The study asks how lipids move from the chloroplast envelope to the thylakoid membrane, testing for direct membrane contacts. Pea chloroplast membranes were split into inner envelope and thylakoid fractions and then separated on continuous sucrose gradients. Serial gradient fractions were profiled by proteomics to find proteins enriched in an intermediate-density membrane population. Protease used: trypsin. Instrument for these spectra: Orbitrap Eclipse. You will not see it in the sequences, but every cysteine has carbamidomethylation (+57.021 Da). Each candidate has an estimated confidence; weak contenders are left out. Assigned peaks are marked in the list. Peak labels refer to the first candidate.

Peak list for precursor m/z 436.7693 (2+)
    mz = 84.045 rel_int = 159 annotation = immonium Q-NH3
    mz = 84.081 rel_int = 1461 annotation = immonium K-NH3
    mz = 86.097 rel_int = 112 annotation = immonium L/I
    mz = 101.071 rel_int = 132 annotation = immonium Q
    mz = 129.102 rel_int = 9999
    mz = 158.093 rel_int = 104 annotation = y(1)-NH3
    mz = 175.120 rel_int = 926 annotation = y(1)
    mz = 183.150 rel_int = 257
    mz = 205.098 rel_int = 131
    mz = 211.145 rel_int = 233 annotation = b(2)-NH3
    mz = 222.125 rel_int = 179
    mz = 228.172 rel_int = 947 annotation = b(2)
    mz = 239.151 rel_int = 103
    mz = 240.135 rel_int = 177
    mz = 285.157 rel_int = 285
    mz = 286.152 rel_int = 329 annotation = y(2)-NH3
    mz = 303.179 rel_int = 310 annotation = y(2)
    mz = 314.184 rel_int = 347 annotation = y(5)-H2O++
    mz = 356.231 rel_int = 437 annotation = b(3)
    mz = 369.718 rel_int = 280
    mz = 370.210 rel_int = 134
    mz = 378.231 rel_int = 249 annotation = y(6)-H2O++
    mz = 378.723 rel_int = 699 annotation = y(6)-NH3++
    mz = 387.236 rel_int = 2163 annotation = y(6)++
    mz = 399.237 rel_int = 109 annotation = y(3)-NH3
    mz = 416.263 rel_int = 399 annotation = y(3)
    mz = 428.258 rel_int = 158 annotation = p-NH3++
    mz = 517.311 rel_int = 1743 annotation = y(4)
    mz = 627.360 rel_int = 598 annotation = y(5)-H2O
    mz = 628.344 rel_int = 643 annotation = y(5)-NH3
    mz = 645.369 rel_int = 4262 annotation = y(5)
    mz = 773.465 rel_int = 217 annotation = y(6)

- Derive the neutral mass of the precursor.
  871.524 Da, which is the difference m/z − 1.00728 multiplied by 2.

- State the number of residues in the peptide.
  Its length is 7 residues.

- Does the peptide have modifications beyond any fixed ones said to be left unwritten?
  None.

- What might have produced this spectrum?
  VKQTLQR
Confidence: very strong
Runners-up: n/a

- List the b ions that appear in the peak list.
  b2 and b3.